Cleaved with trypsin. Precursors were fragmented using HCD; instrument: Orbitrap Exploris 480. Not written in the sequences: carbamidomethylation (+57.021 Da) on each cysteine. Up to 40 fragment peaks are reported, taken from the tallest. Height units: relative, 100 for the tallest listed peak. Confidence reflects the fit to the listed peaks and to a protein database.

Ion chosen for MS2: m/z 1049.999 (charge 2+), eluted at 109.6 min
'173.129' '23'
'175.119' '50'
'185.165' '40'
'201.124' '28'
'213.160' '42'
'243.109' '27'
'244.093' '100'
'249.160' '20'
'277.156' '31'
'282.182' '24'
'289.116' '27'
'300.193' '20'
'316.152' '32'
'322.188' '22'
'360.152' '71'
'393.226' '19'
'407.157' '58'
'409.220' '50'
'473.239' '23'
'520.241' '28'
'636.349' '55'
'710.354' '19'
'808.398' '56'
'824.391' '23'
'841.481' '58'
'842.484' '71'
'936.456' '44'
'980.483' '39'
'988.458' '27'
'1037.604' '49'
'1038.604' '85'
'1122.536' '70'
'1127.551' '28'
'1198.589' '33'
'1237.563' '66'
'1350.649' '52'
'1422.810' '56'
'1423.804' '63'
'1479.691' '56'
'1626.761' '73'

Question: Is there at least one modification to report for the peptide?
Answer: No, none.

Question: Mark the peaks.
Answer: y1 +R at 175.119, y2 +F at 322.188, y3 +A at 393.226, y6 +GSV at 636.349, y8 +GD at 808.398, y9 +Q at 936.456, y10 +W at 1122.536, y11 +D at 1237.563, y12 +L at 1350.649, y13 +E at 1479.691, y14 +F at 1626.761, b3 +SSN at 289.116, b4 +A at 360.152, b5 +L at 473.239

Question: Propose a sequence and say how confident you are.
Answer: SSNALFELDWQGDGSVAFR
Probability: 99%

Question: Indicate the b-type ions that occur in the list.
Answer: b3, b4 and b5.